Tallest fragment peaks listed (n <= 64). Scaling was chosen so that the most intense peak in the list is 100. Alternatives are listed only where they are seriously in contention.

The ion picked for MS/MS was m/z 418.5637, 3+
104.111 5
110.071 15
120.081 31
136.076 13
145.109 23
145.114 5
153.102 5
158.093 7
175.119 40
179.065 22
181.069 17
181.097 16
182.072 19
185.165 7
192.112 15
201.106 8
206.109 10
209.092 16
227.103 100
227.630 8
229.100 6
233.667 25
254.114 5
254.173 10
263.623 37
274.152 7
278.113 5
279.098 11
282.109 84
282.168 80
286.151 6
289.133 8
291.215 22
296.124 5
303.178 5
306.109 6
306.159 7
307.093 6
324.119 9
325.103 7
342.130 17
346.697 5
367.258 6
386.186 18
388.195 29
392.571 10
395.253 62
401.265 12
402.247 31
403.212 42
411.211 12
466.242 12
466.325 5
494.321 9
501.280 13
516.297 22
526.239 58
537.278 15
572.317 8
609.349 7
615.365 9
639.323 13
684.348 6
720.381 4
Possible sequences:
- [iTRAQ4plex]-EHDLVLPMR [99%]
Mods: an iTRAQ 4-plex tag on the N-terminus
Calculated monoisotopic mass: 1252.6720 Da
Error: -2.2 ppm
Explained intensity: 29%
Cleavages seen: 8 of 8
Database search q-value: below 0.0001
Measured neutral mass: 1252.669 Da
Fragment annotation: b3+ = 526.239 | y3+ = 403.212 | y1+ = 175.119 | b3++ = 263.623 | intact tag = 145.109 | y4+ = 516.297 | y3-NH3+ = 386.186 | H immonium = 110.071 | b4+ = 639.323 | b2+ = 411.211 | b2++ = 206.109 | y5+ = 615.365 | y2-NH3+ = 289.133 | y2+ = 306.159 | y1-NH3+ = 158.093 | b1+ = 274.152 | b5-H2O+ = 720.381

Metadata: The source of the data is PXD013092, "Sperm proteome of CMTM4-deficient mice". Species of origin: Mus musculus. The proteins underwent trypsin digestion. The instrument was Q Exactive.